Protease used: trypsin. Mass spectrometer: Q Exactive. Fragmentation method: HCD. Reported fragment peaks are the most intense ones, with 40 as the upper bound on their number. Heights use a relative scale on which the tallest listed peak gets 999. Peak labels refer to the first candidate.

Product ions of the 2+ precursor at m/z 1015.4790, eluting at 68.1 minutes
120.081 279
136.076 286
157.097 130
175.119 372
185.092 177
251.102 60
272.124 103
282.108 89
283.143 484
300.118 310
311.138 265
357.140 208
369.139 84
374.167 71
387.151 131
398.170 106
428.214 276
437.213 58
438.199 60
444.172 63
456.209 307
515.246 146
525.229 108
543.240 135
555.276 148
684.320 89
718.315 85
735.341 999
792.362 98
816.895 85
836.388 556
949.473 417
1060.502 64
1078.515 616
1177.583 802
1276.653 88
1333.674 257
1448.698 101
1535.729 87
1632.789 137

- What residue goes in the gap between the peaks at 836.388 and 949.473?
  The separation is 113.085, consistent with leucine or isoleucine (L/I) at residue mass 113.084.

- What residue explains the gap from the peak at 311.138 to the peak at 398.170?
  They sit 87.032 apart, and that matches serine (S) (residue mass 87.032).

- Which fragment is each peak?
  175.119: y1, 437.213: y3, 735.341: y6, 836.388: y7, 949.473: y8, 1078.515: y9, 1177.583: y10, 1276.653: y11, 1333.674: y12, 1448.698: y13, 1535.729: y14, 1632.789: y15, 816.895: y15^2, 311.138: b2, 398.170: b3, 718.315: y6-NH3, 1060.502: y9-H2O, 283.143: a2, 157.097: int(GV), 185.092: int(SP), 251.102: int(YS), 272.124: int(SPS), 282.108: int(PSD-H2O), 300.118: int(PSD), 357.140: int(PSDG), 387.151: int(SPSD), 456.209: int(PSDGV), 555.276: int(PSDGVV), 120.081: imm F, 136.076: imm Y

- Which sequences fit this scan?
  FYSPSDGVVELTPSNFDR
Assignment confidence: near certain, 99%

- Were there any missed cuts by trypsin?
  Count: 0.

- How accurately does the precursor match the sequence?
  Against the calculated m/z of 1015.4787, the error is +0.3 ppm.